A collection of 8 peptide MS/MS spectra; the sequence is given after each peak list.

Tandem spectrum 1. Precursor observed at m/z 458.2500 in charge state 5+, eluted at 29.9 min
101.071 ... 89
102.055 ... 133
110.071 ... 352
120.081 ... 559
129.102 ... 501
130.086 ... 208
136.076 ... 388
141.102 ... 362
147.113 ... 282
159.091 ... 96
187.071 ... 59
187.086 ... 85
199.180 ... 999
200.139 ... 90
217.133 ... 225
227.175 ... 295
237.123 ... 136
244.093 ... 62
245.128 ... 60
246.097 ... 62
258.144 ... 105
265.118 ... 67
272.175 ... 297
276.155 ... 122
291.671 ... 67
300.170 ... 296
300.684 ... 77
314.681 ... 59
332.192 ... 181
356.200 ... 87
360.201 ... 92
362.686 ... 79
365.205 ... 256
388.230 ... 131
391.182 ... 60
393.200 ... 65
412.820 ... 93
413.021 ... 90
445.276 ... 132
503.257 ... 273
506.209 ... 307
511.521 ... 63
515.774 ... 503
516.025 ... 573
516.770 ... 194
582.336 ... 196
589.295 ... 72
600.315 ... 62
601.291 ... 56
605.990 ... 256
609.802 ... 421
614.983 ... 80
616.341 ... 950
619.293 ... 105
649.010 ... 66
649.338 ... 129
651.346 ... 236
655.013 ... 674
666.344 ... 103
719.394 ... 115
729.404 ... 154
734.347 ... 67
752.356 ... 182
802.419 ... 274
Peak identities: imm. Q at 101.071, imm. E at 102.055, imm. H at 110.071, imm. F at 120.081, y_1-H2O at 129.102, y_1-NH3 at 130.086, y_1 at 147.113, a_2 at 199.180, y_2-H2O at 200.139, b_2 at 227.175, int(GEG) at 244.093, y_3-NH3 at 258.144, y_6++ at 291.671, y_4 at 332.192, y_7++ at 360.201, y_19^5 at 413.021, y_5 at 445.276, y_10++ at 516.770, y_6 at 582.336, y_12-NH3++ at 601.291, y_12++ at 609.802, y_13++ at 666.344, y_7 at 719.394
Candidate: IIPFN(+0.98)RLTIGEGQQHHLGGAK
Match confidence: probable
Lower-ranked matches: IIPFNRLTIGEGQQHHLGGAK selected as M+1 (outside chance)
Either deamidation, or the instrument picked a heavier isotope.
Mods: deamidation on N5
Molecular formula: C102H163N31O29
Theoretical neutral mass: 2286.2233 Da
Bonds covered: 9 of 20
Order not shown by the fragments: P3-T8, G10-E11, G12-Q14, G18-A20

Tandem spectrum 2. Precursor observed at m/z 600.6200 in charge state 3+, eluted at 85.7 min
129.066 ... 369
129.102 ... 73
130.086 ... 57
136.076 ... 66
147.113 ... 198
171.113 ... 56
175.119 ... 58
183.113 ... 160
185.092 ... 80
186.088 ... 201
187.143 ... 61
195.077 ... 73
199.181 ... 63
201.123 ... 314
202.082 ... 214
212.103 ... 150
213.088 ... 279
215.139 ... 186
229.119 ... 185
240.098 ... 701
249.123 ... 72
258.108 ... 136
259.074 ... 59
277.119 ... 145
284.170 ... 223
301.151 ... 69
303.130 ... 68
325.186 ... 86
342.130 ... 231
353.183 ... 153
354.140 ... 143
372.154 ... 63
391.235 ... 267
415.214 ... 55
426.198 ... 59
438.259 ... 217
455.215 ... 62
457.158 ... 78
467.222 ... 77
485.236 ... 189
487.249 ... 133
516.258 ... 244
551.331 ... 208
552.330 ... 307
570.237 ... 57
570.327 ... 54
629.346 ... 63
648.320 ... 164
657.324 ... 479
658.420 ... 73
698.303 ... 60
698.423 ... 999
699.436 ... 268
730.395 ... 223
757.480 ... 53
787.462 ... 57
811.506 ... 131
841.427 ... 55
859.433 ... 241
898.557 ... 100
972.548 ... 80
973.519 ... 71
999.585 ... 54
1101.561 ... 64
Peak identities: y_1-H2O at 129.102, y_1-NH3 at 130.086, y_1 at 147.113, b_2-H2O at 240.098, b_2 at 258.108, y_2 at 284.170, int(PDE) at 342.130, b_3-H2O at 353.183, y_3 at 415.214, int(PDEL) at 455.215, int(DPDE) at 457.158, y_4 at 516.258, y_5 at 629.346, y_11-H2O++ at 648.320, y_11++ at 657.324, b_6 at 698.303, y_6 at 730.395, y_7-H2O at 841.427, y_7 at 859.433, y_9 at 1101.561
Candidate: EQLDPDELETITMHK selected as M+1
Match confidence: probable
Lower-ranked matches: nothing close
Mods: none
Molecular formula: C76H123N19O29S
Theoretical neutral mass: 1797.8455 Da
Bonds covered: 10 of 14
Order not shown by the fragments: E1-Q2, L3-D4, P5-D6, E7-L8
Apparently also in the isolation window: SNTSLPPLPFK (2+, m/z 600.83): b_2 at 202.082, b_3 at 303.130, y_3 at 391.235, y_6 at 698.423, y_7 at 811.506, y_9 at 999.585

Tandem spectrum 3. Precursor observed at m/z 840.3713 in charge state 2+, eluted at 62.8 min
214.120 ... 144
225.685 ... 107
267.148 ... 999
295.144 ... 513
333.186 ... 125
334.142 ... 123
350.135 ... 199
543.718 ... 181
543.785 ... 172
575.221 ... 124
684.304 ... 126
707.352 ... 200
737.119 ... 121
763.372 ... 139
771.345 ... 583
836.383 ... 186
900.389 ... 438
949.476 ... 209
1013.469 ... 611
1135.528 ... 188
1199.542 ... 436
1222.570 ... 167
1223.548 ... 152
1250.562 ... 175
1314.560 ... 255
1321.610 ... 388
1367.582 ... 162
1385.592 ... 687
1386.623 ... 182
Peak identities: a_2 at 267.148, b_2 at 295.144, y_3 at 333.186, int(FAD) at 334.142, y_6 at 684.304, y_7 at 771.345, y_8-CH4SO at 836.383, y_8 at 900.389, y_9-CH4SO at 949.476, y_9 at 1013.469, y_11-CH4SO at 1135.528, y_11 at 1199.542, y_12-CH4SO at 1250.562, y_12 at 1314.560, y_13-H2O at 1367.582, y_13 at 1385.592
Candidate: FFADGELESM(+15.99)GFSAR
Match confidence: secure
Lower-ranked matches: nothing close
Mods: oxidation on M10
Molecular formula: C74H106N18O25S
Theoretical neutral mass: 1678.7297 Da
Bonds covered: 8 of 14
Order not shown by the fragments: G5-E6, M10-F12, S13-R15

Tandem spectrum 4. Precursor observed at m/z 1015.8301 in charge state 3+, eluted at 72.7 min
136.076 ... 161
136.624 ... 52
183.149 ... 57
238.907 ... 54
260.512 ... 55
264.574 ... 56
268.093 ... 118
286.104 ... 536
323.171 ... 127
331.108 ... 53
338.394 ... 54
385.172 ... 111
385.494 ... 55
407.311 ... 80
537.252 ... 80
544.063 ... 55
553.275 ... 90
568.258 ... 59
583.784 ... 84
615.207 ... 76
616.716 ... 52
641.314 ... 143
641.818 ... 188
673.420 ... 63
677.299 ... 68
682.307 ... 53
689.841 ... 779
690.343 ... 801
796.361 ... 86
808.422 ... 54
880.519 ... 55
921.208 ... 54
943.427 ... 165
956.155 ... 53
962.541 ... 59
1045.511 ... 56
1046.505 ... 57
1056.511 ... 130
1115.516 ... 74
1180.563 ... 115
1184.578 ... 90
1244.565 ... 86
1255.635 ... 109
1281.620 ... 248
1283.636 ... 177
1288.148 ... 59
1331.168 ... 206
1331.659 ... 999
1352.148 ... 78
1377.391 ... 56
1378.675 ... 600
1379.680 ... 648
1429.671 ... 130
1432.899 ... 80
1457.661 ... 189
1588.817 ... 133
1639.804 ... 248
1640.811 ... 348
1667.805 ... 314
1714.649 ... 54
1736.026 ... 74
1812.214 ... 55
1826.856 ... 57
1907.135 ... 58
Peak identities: imm. Y at 136.076, b_2-H2O at 268.093, b_2 at 286.104, int(PPQ) at 323.171, b_3 at 385.172, y_4 at 553.275, y_9-H2O++ at 583.784, y_10++ at 641.314, y_10++ isotope at 641.818, y_11++ at 689.841, y_11++ isotope at 690.343, y_6 at 796.361, y_7 at 943.427, y_8 at 1056.511, y_9 at 1184.578, y_10 at 1281.620, y_23++ at 1331.168, y_11 at 1378.675, y_11 isotope at 1379.680, a_13 at 1429.671, b_13 at 1457.661, y_13 at 1588.817, a_15 at 1639.804, a_15 isotope at 1640.811, b_15 at 1667.805
Candidate: (+42.01)-ENVPENSRPATGYPLPPQIFNESQYR
Match confidence: probable
Lower-ranked matches: nothing close
Mods: acetylation on the N-terminus
Molecular formula: C135H201N37O44
Theoretical neutral mass: 3044.4628 Da
Bonds covered: 10 of 25
Order not shown by the fragments: E1-N2, P4-Y13, P14-L15, N21-E22, S23-R26

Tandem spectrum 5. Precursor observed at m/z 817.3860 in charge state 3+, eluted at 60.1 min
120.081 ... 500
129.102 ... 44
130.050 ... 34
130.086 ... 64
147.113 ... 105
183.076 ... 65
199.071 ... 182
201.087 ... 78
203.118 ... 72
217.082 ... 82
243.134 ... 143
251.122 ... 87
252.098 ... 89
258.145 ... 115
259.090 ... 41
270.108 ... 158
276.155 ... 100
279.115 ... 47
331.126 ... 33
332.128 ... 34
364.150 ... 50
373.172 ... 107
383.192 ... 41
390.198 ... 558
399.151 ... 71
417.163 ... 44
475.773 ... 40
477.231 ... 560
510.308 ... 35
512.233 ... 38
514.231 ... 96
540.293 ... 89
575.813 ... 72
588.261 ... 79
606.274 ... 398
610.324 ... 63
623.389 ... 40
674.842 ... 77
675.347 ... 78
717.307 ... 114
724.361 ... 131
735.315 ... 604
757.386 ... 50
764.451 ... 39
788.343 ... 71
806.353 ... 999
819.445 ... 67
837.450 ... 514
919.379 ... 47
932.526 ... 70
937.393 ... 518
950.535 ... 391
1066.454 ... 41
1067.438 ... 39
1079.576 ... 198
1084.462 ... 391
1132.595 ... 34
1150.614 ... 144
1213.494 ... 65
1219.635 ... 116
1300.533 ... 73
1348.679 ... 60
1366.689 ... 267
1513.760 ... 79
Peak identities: imm. F at 120.081, y_1-H2O at 129.102, y_1-NH3 at 130.086, y_1 at 147.113, int(EA-H2O) at 183.076, int(SE-H2O) at 199.071, int(EA) at 201.087, int(SE) at 217.082, int(LE) at 243.134, int(FM-CO) at 251.122, y_2-H2O at 258.145, int(EE) at 259.090, y_2 at 276.155, int(FM) at 279.115, int(ESN) at 331.126, int(MAE) at 332.128, int(SEF) at 364.150, y_3-NH3 at 373.172, y_3 at 390.198, int(EASE) at 417.163, y_4 at 477.231, b_4 at 514.231, y_5-H2O at 588.261, y_5 at 606.274, y_6-H2O at 717.307, b_6 at 724.361, y_6 at 735.315, y_7-H2O at 788.343, y_7 at 806.353, b_7-H2O at 819.445, b_7 at 837.450, y_8-H2O at 919.379, b_8-H2O at 932.526, y_8 at 937.393, b_8 at 950.535, y_9-H2O at 1066.454, y_9-NH3 at 1067.438, b_9 at 1079.576, y_9 at 1084.462, b_10-H2O at 1132.595, b_10 at 1150.614, y_10 at 1213.494, b_11-H2O at 1219.635, y_11 at 1300.533, b_12-H2O at 1348.679, b_12 at 1366.689, b_13 at 1513.760
Candidate: WPETPLLLEASEFMAEESNEK
Match confidence: probable
Lower-ranked matches: PWETPLLLEASEFMAEESNEK (outside chance)
The order of two neighbouring residues is in doubt.
Mods: none
Molecular formula: C109H164N24O38S
Theoretical neutral mass: 2449.1359 Da
Bonds covered: 16 of 20
Order not shown by the fragments: W1-T4, P5-L6

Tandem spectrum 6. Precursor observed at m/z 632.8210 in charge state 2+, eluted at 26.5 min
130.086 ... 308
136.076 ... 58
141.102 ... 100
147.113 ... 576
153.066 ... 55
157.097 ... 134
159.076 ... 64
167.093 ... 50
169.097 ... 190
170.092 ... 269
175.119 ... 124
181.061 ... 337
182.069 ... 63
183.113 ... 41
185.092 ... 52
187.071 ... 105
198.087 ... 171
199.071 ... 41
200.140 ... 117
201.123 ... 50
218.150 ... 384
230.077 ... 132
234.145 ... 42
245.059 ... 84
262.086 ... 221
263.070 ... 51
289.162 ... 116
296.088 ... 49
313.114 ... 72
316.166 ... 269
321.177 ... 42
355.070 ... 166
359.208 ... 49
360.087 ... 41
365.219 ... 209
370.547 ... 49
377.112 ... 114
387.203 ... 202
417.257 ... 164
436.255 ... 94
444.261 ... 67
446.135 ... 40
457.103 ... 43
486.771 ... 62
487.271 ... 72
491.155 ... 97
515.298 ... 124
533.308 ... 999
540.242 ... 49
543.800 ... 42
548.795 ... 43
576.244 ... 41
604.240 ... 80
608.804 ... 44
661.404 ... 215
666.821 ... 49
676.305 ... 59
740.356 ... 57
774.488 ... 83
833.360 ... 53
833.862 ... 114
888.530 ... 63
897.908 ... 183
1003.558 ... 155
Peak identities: y_1-NH3 at 130.086, int(PA-CO) at 141.102, y_1 at 147.113, int(PA) at 169.097, b_2-CH4SO at 198.087, y_2-H2O at 200.140, y_2-NH3 at 201.123, y_2 at 218.150, int(DN) at 230.077, b_2-NH3 at 245.059, b_2 at 262.086, int(M(+15.99)D) at 263.070, b_3-CH4SO at 313.114, int(PAF) at 316.166, b_3-NH3 at 360.087, y_3 at 365.219, b_3 at 377.112, int(PAFA) at 387.203, y_4 at 436.255, int(KPAF) at 444.261, b_4 at 491.155, y_5 at 533.308, b_5-CH4SO at 540.242, a_5 at 576.244, b_5 at 604.240, y_6 at 661.404, y_7 at 774.488, y_8 at 888.530, y_9 at 1003.558
Candidate: NM(+15.99)DNLKPAFAK
Match confidence: secure
Lower-ranked matches: nothing close
Mods: oxidation on M2
Molecular formula: C55H89N15O17S
Theoretical neutral mass: 1263.6282 Da
Bonds covered: 9 of 10
Order not shown by the fragments: N1-M2

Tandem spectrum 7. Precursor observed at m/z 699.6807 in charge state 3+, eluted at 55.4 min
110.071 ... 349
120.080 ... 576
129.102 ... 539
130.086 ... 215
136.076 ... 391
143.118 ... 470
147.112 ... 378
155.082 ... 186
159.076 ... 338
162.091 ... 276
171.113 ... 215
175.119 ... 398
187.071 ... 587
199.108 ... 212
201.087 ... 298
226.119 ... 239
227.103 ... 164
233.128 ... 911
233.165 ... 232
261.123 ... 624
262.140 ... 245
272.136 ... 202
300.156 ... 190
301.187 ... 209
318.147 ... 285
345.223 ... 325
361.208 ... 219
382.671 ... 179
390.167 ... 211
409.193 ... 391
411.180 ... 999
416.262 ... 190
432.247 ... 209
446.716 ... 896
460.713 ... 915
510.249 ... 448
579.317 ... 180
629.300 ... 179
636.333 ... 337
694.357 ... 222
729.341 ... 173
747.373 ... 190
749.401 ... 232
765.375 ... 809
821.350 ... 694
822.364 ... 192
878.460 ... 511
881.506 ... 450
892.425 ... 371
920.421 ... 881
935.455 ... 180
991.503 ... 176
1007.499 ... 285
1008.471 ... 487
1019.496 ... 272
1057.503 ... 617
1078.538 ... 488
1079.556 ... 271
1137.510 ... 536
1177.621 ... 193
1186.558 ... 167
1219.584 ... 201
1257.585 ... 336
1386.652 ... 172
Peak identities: imm. H at 110.071, imm. F at 120.080, y_1-H2O at 129.102, y_1-NH3 at 130.086, int(VA-CO) at 143.118, y_1 at 147.112, int(EG-CO) at 159.076, int(VA) at 171.113, int(EG) at 187.071, int(PE-CO) at 199.108, int(AE) at 201.087, int(PE) at 227.103, y_2 at 262.140, b_2 at 272.136, int(VAE) at 300.156, b_5++ at 318.147, y_3 at 361.208, b_6++ at 382.671, b_3 at 409.193, b_7++ at 411.180, y_4 at 432.247, b_8++ at 460.713, b_9++ at 510.249, y_5 at 579.317, y_6 at 636.333, y_7-H2O at 747.373, y_7 at 765.375, b_7 at 821.350, y_8 at 878.460, a_8 at 892.425, b_8 at 920.421, y_18++ at 991.503, y_9 at 1007.499, b_9 at 1019.496, y_10 at 1078.538, y_11 at 1177.621, b_11 at 1219.584
Candidate: DRHPEEGVVAELQ(+0.98)GFAVDK
Match confidence: secure
Lower-ranked matches: nothing close
Mods: deamidation on Q13
Molecular formula: C91H141N25O32
Theoretical neutral mass: 2096.0174 Da
Bonds covered: 17 of 18
Order not shown by the fragments: P4-E5

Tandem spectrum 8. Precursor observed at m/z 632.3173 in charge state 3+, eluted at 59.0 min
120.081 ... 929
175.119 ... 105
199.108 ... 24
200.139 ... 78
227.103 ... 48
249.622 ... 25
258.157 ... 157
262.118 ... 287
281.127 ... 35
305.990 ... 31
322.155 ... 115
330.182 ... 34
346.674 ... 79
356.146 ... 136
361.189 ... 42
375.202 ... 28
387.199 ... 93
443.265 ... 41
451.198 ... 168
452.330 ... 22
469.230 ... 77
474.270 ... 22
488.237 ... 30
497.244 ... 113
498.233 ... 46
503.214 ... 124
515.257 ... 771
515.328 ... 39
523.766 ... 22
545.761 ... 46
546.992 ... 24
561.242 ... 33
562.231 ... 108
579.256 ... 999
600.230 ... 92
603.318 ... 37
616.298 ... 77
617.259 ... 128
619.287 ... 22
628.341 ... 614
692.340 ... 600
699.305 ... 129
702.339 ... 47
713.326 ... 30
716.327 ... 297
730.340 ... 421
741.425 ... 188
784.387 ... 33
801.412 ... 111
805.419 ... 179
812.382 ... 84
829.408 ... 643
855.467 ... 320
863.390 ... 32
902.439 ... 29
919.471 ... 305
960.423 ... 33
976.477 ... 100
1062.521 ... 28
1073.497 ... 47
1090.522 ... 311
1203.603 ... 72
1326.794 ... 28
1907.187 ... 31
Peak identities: imm. F at 120.081, y_1 at 175.119, int(PE-CO) at 199.108, int(PE) at 227.103, y_2-CH4SO at 258.157, int(FN) at 262.118, y_4-H2O++ at 281.127, y_2 at 322.155, y_5++ at 346.674, int(PEE) at 356.146, int(FNV) at 361.189, int(FNL) at 375.202, y_3-CH4SO at 387.199, y_3 at 451.198, b_4 at 469.230, int(VFNL) at 474.270, int(PEEF) at 503.214, y_4-CH4SO at 515.257, y_4-H2O at 561.242, y_4-NH3 at 562.231, y_4 at 579.256, b_5 at 616.298, int(PEEFN) at 617.259, y_5-CH4SO at 628.341, y_5 at 692.340, int(PEEFNV) at 716.327, b_6 at 730.340, y_6-CH4SO at 741.425, a_7 at 801.412, y_6 at 805.419, b_7-NH3 at 812.382, b_7 at 829.408, y_7-CH4SO at 855.467, y_7-NH3 at 902.439, y_7 at 919.471, b_8 at 976.477, a_9 at 1062.521, b_9-NH3 at 1073.497, b_9 at 1090.522, b_10 at 1203.603
Candidate: IPEEFNVFNLIQEM(+15.99)R
Match confidence: secure
Lower-ranked matches: nothing close
Mods: oxidation on M14
Molecular formula: C85H131N21O26S
Theoretical neutral mass: 1893.9295 Da
Bonds covered: 11 of 14
Order not shown by the fragments: I1-E4

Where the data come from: The sample was prepared from Homo sapiens. Digestion was done with trypsin. Peptide fragmentation: HCD.